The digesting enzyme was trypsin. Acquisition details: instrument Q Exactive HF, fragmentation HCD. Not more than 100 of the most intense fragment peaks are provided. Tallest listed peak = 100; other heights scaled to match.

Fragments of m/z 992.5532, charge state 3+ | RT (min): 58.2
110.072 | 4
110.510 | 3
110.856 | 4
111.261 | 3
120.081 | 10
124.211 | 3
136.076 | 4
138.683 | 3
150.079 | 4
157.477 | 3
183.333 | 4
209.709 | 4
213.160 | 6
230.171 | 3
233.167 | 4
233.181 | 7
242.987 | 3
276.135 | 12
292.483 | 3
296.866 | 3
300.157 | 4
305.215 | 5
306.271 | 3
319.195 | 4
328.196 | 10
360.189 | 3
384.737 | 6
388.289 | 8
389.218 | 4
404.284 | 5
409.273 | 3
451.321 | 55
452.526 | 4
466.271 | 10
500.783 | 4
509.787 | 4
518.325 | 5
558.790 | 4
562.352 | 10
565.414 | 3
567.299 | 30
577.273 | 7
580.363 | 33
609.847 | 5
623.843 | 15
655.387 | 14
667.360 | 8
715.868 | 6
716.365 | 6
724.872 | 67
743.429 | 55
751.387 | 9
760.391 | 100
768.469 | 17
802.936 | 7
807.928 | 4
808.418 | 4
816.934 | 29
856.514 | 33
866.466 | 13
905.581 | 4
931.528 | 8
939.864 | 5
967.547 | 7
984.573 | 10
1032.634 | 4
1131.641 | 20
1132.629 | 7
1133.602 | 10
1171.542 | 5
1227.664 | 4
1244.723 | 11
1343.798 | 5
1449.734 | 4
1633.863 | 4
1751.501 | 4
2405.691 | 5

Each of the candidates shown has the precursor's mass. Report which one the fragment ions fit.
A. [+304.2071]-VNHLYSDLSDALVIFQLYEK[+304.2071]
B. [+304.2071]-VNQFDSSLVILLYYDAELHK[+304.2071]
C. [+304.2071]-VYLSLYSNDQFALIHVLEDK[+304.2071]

(A)
Matching the b and y ions to the spectrum gives 25 for A, 3 for B and 2 for C.

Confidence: 99%
Marked peaks: 110.072 -> H immonium | 120.081 -> F immonium | 136.076 -> Y immonium | 213.160 -> internal LV | 276.135 -> internal FQ | 300.157 -> internal DAL | 305.215 -> tag ion | 319.195 -> b3-H2O²⁺ | 328.196 -> b3²⁺ | 384.737 -> b4²⁺ | 389.218 -> internal IFQ | 404.284 -> b1 | 451.321 -> y1 | 466.271 -> b5²⁺ | 500.783 -> b6-H2O²⁺ | 509.787 -> b6²⁺ | 518.325 -> b2 | 558.790 -> b7-NH3²⁺ | 562.352 -> y2-H2O | 567.299 -> b7²⁺ | 580.363 -> y2 | 623.843 -> b8²⁺ | 655.387 -> b3 | 667.360 -> b9²⁺ | 715.868 -> b10-H2O²⁺ | 716.365 -> b10-NH3²⁺ | 724.872 -> b10²⁺ | 743.429 -> y3 | 751.387 -> b11-H2O²⁺ | 760.391 -> b11²⁺ | 768.469 -> b4 | 807.928 -> b12-H2O²⁺ | 808.418 -> b12-NH3²⁺ | 816.934 -> b12²⁺ | 856.514 -> y4 | 866.466 -> b13²⁺ | 931.528 -> b5 | 967.547 -> y5-NH3 | 984.573 -> y5 | 1131.641 -> y6 | 1133.602 -> b7 | 1244.723 -> y7 | 1343.798 -> y8